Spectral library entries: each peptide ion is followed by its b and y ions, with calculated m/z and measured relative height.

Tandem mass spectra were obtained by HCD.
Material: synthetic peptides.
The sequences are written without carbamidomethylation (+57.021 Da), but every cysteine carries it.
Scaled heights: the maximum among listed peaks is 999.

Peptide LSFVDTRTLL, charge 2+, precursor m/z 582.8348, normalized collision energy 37
BEGIN PEAKS
132.102	39 y1
201.123	146 b2
245.186	84 y2
346.234	8 y3
348.192	23 b3
502.335	43 y4
603.382	999 y5
718.409	736 y6
817.478	426 y7
819.436	9 b7
920.484	54 b8
964.546	335 y8
1033.568	53 b9
1051.578	358 y9
END PEAKS

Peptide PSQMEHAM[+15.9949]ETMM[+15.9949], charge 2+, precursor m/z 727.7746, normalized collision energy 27
BEGIN PEAKS
166.053	999 y1
185.092	110 b2
297.094	336 y2
313.151	116 b3
398.141	138 y3
464.686	63 b8 2+
527.184	39 y4
529.208	128 b9 2+
573.234	54 b5
579.731	322 b10 2+
645.252	204 b11 2+
674.219	62 y5
710.293	268 b6
745.257	79 y6
781.330	260 b7
882.315	113 y7
928.365	118 b8
1011.358	56 y8
1057.408	174 b9
1158.455	132 b10
1270.457	59 y10
1289.496	243 b11
1357.489	122 y11
END PEAKS

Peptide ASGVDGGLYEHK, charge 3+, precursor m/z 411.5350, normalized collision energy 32
BEGIN PEAKS
147.113	175 y1
159.076	297 b2
284.172	535 y2
288.642	22 y4 2+
315.166	23 b4
345.184	28 y5 2+
373.695	59 y6 2+
402.206	236 y7 2+
413.214	159 y3
459.719	413 y8 2+
509.254	79 y9 2+
537.764	147 y10 2+
576.278	463 y4
581.280	105 y11 2+
689.362	111 y5
746.383	182 y6
803.405	490 y7
918.432	999 y8
1017.500	20 y9
END PEAKS

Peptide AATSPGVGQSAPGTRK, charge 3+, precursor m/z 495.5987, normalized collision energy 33
BEGIN PEAKS
143.081	140 b2
147.113	95 y1
244.129	61 b3
279.672	123 y5 2+
331.161	25 b4
451.246	53 y9 2+
461.283	30 y4
500.780	32 y10 2+
529.291	53 y11 2+
558.336	363 y5
577.817	999 y12 2+
621.333	84 y13 2+
629.373	51 y6
671.857	58 y14 2+
716.405	117 y7
844.464	30 y8
901.485	174 y9
1000.553	30 y10
1057.575	36 y11
END PEAKS

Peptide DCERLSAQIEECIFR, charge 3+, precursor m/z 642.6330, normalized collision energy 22
BEGIN PEAKS
175.119	133 y1
276.065	92 b2
298.155	44 y4 2+
322.187	253 y2
362.676	91 y5 2+
381.166	51 b6 2+
416.685	82 b7 2+
427.197	139 y6 2+
435.271	127 y3
480.714	999 b8 2+
483.739	242 y7 2+
537.256	483 b9 2+
547.769	104 y8 2+
561.209	35 b4
583.287	47 y9 2+
595.302	361 y4
601.777	360 b10 2+
626.803	21 y10 2+
666.298	115 b11 2+
674.293	61 b5
683.345	18 y11 2+
724.345	671 y5
746.314	65 b12 2+
761.325	100 b6
802.856	31 b13 2+
825.917	157 y13 2+
832.362	262 b7
853.387	963 y6
876.390	27 b14 2+
960.420	729 b8
966.471	431 y7
1073.504	128 b9
1094.530	31 y8
1202.547	36 b10
1331.590	16 b11
END PEAKS

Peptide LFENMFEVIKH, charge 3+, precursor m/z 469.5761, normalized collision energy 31
BEGIN PEAKS
156.077	999 y1
248.666	45 y4 2+
261.160	240 b2
284.172	340 y2
313.187	19 y5 2+
386.721	88 y6 2+
390.202	42 b3
397.256	272 y3
452.241	98 y7 2+
496.324	260 y4
509.263	191 y8 2+
573.784	268 y9 2+
625.367	393 y5
635.286	79 b5
647.318	271 y10 2+
772.435	402 y6
903.476	134 y7
911.397	10 b7
1010.465	15 b8
1017.519	136 y8
1146.561	23 y9
END PEAKS

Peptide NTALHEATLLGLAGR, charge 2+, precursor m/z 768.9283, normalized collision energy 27
BEGIN PEAKS
175.119	377 y1
216.098	364 b2
287.135	485 b3
303.178	214 y3
400.219	222 b4
473.283	252 y5
537.278	330 b5
569.322	954 y11 2+
586.367	123 y6
625.864	240 y12 2+
661.383	376 y13 2+
666.321	233 b6
699.451	91 y7
737.358	273 b7
800.499	423 y8
871.536	877 y9
1000.579	901 y10
1137.637	999 y11
1250.722	100 y12
END PEAKS

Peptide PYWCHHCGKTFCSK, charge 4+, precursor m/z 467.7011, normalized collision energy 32
BEGIN PEAKS
147.113	375 y1
234.145	264 y2
261.123	303 b2
375.504	100 y9 3+
394.175	575 y3
421.190	64 y10 3+
474.534	78 y11 3+
494.223	444 y8 2+
536.560	582 y12 3+
541.244	594 y4
562.752	726 y9 2+
590.915	682 y13 3+
613.753	90 b9 2+
631.282	614 y10 2+
642.292	615 y5
711.297	999 y11 2+
744.292	77 b5
804.337	429 y12 2+
827.408	275 y7
987.439	226 y8
1124.498	267 y9
END PEAKS

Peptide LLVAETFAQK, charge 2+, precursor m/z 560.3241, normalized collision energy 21
BEGIN PEAKS
147.113	56 y1
227.175	837 b2
326.244	272 b3
346.208	39 y3
397.281	88 b4
447.240	238 y8 2+
493.277	61 y4
503.782	65 y9 2+
526.324	40 b5
594.325	95 y5
627.371	22 b6
723.367	215 y6
794.404	590 y7
845.477	28 b8
893.473	999 y8
1006.557	90 y9
END PEAKS

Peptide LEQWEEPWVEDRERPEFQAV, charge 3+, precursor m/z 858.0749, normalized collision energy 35
BEGIN PEAKS
118.086	71 y1
159.095	340 immonium W
189.123	80 y2
243.134	431 b2
317.182	27 y3
371.193	192 b3
557.272	40 b4
566.299	315 y9 2+
593.293	26 y5
623.812	157 y10 2+
688.334	62 y11 2+
690.346	95 y6
737.868	88 y12 2+
830.908	146 y13 2+
846.447	141 y7
879.434	999 y14 2+
912.410	35 b7
943.955	301 y15 2+
975.489	63 y8
990.466	70 b15 2+
1008.477	496 y16 2+
1101.516	400 y17 2+
1131.591	130 y9
1165.545	142 y18 2+
1230.067	32 y19 2+
END PEAKS

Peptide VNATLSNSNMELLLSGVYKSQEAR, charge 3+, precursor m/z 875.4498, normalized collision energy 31
BEGIN PEAKS
175.119	332 y1
214.119	793 b2
246.156	111 y2
285.156	443 b3
386.203	206 b4
562.788	89 y10 2+
590.289	359 y5
619.330	93 y11 2+
718.384	178 y6
796.936	171 y14 2+
862.456	128 y15 2+
881.448	252 y7
919.477	149 y16 2+
962.993	197 y17 2+
1020.015	240 y18 2+
1037.537	384 y9
1063.531	999 y19 2+
1120.073	454 y20 2+
1124.569	610 y10
1125.575	380 b21 2+
1170.597	284 y21 2+
1206.115	248 y22 2+
1237.654	430 y11
1350.738	284 y12
1463.822	221 y13
END PEAKS

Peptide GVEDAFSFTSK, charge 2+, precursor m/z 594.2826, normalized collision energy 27
BEGIN PEAKS
147.113	178 y1
157.097	766 b2
234.145	120 y2
286.140	167 b3
335.193	163 y3
358.684	56 y6 2+
401.167	104 b4
472.204	122 b5
482.261	188 y4
516.238	58 y9 2+
569.293	657 y5
716.361	772 y6
787.398	474 y7
902.425	799 y8
1031.468	999 y9
END PEAKS

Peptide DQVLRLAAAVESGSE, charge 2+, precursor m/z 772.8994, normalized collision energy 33
BEGIN PEAKS
148.060	464 y1
235.092	618 y2
244.093	270 b2
292.114	197 y3
343.161	75 b3
379.146	288 y4
398.737	46 b7 2+
434.256	185 b8 2+
456.245	15 b4
469.775	267 b9 2+
508.189	165 y5
519.309	68 b10 2+
583.830	23 b11 2+
607.257	67 y6
612.346	140 b5
627.346	11 b12 2+
678.294	18 y7
725.430	77 b6
749.331	18 y8
796.468	325 b7
867.505	444 b8
938.542	999 b9
1037.610	808 b10
1089.553	49 y11
1166.653	658 b11
1202.638	71 y12
1253.685	152 b12
1301.706	46 y13
1310.706	181 b13
1397.738	13 b14
END PEAKS

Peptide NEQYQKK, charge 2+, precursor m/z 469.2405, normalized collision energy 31
BEGIN PEAKS
147.113	999 y1
244.093	606 b2
275.208	521 y2
347.698	108 y5 2+
372.151	340 b3
403.266	158 y3
412.219	415 y6 2+
535.215	101 b4
566.330	778 y4
694.388	935 y5
823.431	314 y6
END PEAKS